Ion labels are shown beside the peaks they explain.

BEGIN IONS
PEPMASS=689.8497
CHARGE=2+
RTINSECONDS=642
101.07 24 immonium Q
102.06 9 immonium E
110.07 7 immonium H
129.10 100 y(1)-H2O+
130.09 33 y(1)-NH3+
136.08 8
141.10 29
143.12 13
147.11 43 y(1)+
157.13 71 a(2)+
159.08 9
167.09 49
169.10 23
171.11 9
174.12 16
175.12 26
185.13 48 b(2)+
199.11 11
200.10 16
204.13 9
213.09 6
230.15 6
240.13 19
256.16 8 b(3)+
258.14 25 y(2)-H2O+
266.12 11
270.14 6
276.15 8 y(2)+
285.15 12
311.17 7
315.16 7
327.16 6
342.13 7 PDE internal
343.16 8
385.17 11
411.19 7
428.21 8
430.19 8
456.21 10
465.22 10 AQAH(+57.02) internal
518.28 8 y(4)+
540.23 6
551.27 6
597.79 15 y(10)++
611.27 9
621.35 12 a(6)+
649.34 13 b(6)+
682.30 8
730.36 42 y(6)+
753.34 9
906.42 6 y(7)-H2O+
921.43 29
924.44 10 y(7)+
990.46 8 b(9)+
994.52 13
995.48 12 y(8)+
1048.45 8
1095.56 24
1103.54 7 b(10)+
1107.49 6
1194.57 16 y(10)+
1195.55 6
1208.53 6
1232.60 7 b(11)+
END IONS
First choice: AIAQAH(+57.02)PDELEK
Confidence: fairly confident
Modified residues: carbamidomethylation on H6
Chemical formula: C59H95N17O21
Calculated mass: 1377.6888 Da
Explained intensity: 53%
Bonds covered: 9 of 11
Measured neutral mass: 1377.685 Da

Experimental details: Cleaved with trypsin. Instrument: Q Exactive HF, HCD.